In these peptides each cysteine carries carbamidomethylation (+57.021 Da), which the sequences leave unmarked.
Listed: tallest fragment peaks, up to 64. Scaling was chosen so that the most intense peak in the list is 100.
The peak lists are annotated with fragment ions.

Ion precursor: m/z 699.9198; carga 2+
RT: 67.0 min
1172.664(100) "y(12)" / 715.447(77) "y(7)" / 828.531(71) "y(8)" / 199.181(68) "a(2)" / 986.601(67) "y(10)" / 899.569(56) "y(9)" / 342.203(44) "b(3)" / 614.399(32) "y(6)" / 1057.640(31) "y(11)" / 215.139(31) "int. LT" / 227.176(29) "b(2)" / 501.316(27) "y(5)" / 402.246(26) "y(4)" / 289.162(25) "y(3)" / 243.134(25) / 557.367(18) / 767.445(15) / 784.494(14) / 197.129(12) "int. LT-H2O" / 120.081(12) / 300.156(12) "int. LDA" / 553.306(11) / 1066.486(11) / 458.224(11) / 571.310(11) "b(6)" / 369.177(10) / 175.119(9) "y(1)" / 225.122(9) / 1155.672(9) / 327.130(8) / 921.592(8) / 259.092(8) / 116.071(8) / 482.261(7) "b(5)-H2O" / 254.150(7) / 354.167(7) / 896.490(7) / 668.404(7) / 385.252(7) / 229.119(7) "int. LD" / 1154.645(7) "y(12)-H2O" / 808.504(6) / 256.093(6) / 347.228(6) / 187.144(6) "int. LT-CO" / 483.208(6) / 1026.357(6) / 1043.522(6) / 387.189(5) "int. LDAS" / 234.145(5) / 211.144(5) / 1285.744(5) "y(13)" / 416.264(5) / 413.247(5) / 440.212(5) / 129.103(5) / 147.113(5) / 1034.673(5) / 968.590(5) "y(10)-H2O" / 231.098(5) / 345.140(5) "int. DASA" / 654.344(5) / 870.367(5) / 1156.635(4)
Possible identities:
1. LLDASALTLVLGGR - very strong
Modifications: none; Formula: C62H111N17O19; Monoisotopic mass: 1397.8242 Da; Cleavages seen: 12 of 13; Protein match: Epithelial sodium channel subunit delta (SCNN1D, P51172); Location: 714-727; Taxon: Homo sapiens

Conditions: The biological source of the sample is Homo sapiens. The method of fragmentation was HCD.